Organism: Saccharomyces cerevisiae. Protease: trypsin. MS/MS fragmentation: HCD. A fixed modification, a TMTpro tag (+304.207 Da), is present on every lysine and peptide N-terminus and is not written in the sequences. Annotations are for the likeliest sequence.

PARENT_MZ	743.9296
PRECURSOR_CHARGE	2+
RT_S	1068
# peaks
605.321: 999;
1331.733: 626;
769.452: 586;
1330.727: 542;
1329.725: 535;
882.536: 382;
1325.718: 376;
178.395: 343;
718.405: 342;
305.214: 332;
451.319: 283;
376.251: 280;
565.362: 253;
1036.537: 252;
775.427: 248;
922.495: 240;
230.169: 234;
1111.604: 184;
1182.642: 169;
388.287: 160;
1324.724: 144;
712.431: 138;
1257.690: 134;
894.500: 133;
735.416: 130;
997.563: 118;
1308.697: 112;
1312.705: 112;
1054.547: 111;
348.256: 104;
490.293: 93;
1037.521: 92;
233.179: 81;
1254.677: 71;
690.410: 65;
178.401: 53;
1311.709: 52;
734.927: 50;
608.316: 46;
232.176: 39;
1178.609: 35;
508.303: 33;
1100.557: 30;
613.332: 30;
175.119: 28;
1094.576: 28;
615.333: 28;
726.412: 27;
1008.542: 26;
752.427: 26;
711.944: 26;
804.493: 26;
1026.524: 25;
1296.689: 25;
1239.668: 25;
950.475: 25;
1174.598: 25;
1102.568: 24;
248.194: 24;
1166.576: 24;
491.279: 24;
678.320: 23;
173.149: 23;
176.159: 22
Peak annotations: y(1) 451.319 | y(2) 565.362 | y(3) 712.431 | y(4) 769.452 | y(5) 882.536 | y(6) 997.563 | y(7) 1111.604 | b(1) 376.251 | b(2) 490.293 | b(3) 605.321 | b(4) 718.405 | b(5) 775.427 | b(6) 922.495 | b(7) 1036.537 | y(4)-NH3 752.427 | y(7)-NH3 1094.576 | a(1) 348.256 | a(4) 690.410 | a(6) 894.500 | a(7) 1008.542 | prec-H2O²⁺ 734.927 | prec-NH3²⁺ 735.416 | tag ion 305.214
Peptide candidates:
1) ANDIGFNK (99%)
Modified residues: only the fixed ones
Molecular formula: C54[13C]14H109N13[15N]4O19
Calculated mass: 1485.8437 Da
Mass error: +0.7 ppm
Matched intensity: 54%
Cleavages seen: 7 of 7
Protein: Small ribosomal subunit protein uS14A (RPS29A, P41057)
Location: 47-54
Taxon: Saccharomyces cerevisiae
Measured neutral mass: 1485.845 Da